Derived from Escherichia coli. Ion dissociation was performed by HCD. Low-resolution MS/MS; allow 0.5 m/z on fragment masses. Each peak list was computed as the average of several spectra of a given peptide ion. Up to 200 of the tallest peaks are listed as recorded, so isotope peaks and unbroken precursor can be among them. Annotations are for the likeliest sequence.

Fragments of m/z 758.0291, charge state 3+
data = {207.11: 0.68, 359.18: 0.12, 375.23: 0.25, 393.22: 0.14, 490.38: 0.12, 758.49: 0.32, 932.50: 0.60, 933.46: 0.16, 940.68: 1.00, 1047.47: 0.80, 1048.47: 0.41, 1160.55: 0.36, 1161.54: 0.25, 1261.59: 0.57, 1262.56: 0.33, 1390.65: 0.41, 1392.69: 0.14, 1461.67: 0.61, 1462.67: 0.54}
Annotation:
ion	m/z
y7	932.50
y8 +D	1047.47
y9 +L	1160.55
y10 +T	1261.59
y11 +E	1390.65
y12 +A	1461.67
y16(2+)	940.68
b4	393.22
b4-H2O	375.23
a2	207.11
y7 isotope	933.46
y8 isotope	1048.47
y9 isotope	1161.54
y10 isotope	1262.56
y12 isotope	1462.67
Call: FSSAFSALAETLDNQEEREK (prob. 90%)
Modifications: none
Molecular formula: C97H150N26O37
Matched intensity: 91%
Source protein: Chain length determinant protein (wzzB, P76372)
Residues: 99-118
Protein's organism: Escherichia coli
Stretches of unproven order: F1-A4, F5-L8, N14-K20